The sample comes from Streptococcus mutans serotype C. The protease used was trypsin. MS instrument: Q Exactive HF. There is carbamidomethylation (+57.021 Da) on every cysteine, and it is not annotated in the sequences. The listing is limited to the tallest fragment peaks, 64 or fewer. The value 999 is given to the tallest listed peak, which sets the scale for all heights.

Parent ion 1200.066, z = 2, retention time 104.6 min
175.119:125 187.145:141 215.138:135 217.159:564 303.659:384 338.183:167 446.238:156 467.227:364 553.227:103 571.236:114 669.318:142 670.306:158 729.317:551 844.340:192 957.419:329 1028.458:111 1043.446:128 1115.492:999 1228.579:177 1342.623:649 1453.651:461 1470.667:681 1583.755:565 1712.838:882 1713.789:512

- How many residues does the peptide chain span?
  The peptide is 21 residues long.

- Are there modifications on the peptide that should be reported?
  Negative.

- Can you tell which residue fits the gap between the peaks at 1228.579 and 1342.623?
  Taking the difference yields 114.044, in agreement with asparagine (N), residue mass 114.043.

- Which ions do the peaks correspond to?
  - y9, 1115.49
- y14, 1712.84
- y12, 1470.67
- y11, 1342.62
- y13, 1583.76
- y5, 729.32
- y12-NH3, 1453.65
- y3, 467.23
- y7, 957.42
- y6, 844.34
- y10, 1228.58
- y2, 338.18
- b7-NH3, 670.31
- b7-H2O, 669.32
- a2, 187.15
- b2, 215.14
- y1, 175.12
- b6-NH3, 571.24
- y8, 1028.46

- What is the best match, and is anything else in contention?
  TLGSDNVEIQNISALDFDEYR
Est. probability: 0.99

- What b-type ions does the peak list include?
  b2.